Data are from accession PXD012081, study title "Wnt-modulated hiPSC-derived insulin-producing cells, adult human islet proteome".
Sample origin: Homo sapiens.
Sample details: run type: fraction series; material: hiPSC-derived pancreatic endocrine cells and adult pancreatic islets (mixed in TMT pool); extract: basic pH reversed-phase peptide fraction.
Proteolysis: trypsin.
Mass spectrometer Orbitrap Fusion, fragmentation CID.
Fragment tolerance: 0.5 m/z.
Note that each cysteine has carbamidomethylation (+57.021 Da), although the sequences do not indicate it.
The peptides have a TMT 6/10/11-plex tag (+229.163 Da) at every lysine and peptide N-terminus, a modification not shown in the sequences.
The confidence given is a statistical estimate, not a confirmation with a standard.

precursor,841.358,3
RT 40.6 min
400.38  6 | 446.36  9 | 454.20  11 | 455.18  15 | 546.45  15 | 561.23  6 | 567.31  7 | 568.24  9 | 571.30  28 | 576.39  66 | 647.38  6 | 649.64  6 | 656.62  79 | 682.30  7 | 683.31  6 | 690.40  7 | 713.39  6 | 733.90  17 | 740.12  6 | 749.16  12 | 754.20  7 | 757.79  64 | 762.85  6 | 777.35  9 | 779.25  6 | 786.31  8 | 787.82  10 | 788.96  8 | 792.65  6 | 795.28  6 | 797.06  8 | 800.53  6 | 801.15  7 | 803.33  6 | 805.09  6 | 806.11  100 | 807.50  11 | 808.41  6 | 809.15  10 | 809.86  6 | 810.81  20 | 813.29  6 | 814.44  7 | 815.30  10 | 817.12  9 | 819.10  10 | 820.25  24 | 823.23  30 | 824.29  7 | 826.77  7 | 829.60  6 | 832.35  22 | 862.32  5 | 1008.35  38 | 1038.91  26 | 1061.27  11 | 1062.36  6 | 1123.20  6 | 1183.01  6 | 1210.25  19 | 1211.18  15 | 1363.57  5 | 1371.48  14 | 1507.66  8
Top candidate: RCNCESDFTDGTCEDLTGR - very strong
Calculated monoisotopic mass: 2521.0471 Da
Bonds covered: 9 of 18
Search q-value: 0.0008
Source protein: Laminin subunit alpha-5 (LAMA5, O15230)
Protein positions: 428-446
Organism: Homo sapiens
Residues the ladder does not order: R1-C2, N3-C4, S6-D7, F8-D10, T12-C13, L16-R19
Fragment ions: 446.36 [y4+], 546.45 [b2+], 561.23 [y5+], 576.39 [b7++], 690.40 [y6+], 749.16 [b10-H2O++ or b10-NH3++], 757.79 [b10++], 777.35 [b11-H2O++], 786.31 [b11++], 787.82 [y14++], 803.33 [b4-NH3+], 820.25 [b4+], 832.35 [y7-H2O+], 1008.35 [y9+], 1038.91 [b15++], 1371.48 [y12+]